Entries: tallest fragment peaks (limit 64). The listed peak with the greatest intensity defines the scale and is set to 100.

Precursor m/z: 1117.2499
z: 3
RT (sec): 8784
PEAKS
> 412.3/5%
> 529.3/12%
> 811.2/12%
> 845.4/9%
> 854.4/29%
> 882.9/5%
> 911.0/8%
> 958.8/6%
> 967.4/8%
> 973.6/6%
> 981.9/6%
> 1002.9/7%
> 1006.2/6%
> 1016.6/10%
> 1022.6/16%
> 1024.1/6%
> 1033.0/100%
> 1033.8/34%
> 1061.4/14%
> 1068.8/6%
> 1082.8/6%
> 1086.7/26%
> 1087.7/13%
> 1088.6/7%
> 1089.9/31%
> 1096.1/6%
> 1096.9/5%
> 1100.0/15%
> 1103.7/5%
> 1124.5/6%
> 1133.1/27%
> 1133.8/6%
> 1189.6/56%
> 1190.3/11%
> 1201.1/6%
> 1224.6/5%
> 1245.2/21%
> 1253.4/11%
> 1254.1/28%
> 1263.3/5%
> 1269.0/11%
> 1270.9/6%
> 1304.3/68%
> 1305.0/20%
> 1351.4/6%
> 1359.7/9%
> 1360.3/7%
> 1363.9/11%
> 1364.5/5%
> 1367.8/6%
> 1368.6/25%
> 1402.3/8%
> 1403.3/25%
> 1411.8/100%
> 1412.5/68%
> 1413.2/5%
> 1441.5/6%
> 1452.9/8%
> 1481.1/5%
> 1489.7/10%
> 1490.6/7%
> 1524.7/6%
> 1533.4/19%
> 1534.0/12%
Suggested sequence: [Carbamidomethyl]-DLSGVSQTQISLPFISAGENGPLHLEVNLTR
Est. probability: 0.35
Other candidates: none
Neutral mass: 3348.728 Da
Ion assignments: 412.3 is b4-H2O, 529.3 is b5, 845.4 is b8, 854.4 is y16^2, 973.6 is b9, 1022.6 is y29^3, 1033.0 is y19^2, 1086.7 is b10, 1087.7 is b10 isotope, 1133.1 is y21^2, 1189.6 is y22^2, 1253.4 is y23^2, 1254.1 is b24^2, 1367.8 is y25^2, 1402.3 is y26-H2O^2, 1489.7 is y28^2

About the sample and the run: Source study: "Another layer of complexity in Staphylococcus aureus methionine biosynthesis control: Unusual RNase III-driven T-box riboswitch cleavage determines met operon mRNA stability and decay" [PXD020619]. The specimen is from Staphylococcus aureus subsp. aureus str. Newman. Sample conditions: strain: Newman; material: cells; medium: chemically defined medium without methionine; treatment: methionine addition after methionine deprivation; dose: 10 mM methionine; time: 240 min after methionine addition; method: Orbitrap Elite, label-free. Digestion: trypsin. The peptide ions were fragmented by CID. Fragment tolerance: 0.5 m/z.